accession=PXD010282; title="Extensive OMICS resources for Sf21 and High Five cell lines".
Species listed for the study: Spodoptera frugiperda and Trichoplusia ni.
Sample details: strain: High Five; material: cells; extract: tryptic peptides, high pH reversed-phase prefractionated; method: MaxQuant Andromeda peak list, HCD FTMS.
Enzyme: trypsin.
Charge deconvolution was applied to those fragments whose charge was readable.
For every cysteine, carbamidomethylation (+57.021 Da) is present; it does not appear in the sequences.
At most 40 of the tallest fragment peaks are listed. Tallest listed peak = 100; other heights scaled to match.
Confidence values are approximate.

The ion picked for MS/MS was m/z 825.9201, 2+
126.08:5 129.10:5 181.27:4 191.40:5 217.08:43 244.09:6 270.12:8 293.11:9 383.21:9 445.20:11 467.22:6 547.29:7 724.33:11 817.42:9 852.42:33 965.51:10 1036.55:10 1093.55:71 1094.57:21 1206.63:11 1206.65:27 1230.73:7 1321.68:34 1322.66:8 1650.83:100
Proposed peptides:
#1 SEIDLGAIKQEYER (confidence 0.99)
Modifications: none
Monoisotopic mass: 1649.8261 Da
Precursor mass error: -0.3 ppm
Matched intensity: 60%
Backbone bonds with an ion: 9 of 13
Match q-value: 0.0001
Species: Trichoplusia ni
Annotated peaks: y9 at 1093.55; b2 at 217.08; y11 at 1321.68; y6 at 852.42; y10 at 1206.65; b4 at 445.20; y5 at 724.33; y7 at 965.51; y8 at 1036.55; parent-NH3(2+) at 817.42; internal EY at 293.11; y9(2+) at 547.29; y3 at 467.22